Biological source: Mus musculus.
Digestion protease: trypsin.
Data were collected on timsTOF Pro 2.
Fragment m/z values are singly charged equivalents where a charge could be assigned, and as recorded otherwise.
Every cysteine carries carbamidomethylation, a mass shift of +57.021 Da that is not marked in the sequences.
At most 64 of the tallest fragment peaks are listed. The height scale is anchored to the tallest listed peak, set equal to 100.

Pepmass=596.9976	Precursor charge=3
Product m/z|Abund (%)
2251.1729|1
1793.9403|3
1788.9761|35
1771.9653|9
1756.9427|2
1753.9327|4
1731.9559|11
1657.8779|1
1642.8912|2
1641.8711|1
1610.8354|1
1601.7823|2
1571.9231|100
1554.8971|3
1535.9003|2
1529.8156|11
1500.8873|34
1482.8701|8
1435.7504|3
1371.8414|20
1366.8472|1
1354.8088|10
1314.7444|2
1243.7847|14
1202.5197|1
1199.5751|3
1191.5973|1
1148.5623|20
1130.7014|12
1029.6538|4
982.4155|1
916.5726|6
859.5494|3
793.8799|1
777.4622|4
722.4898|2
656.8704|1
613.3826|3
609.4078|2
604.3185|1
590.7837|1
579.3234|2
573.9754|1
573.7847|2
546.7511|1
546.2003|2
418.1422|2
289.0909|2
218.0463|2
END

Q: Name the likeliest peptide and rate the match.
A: GCAEQLTLGHLLVHLK (very high)

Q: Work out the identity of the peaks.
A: {"y5": 609.4078, "y6": 722.4898, "y7": 859.5494, "y8": 916.5726, "y9": 1029.6538, "y10": 1130.7014, "y11": 1243.7847, "y12": 1371.8414, "y13": 1500.8873, "y14": 1571.9231, "y15": 1731.9559, "b4": 418.1422, "b5": 546.2003, "y12-NH3": 1354.8088, "y13-H2O": 1482.8701, "y14-NH3": 1554.8971, "y14-H2O²⁺": 777.4622, "p": 1788.9761}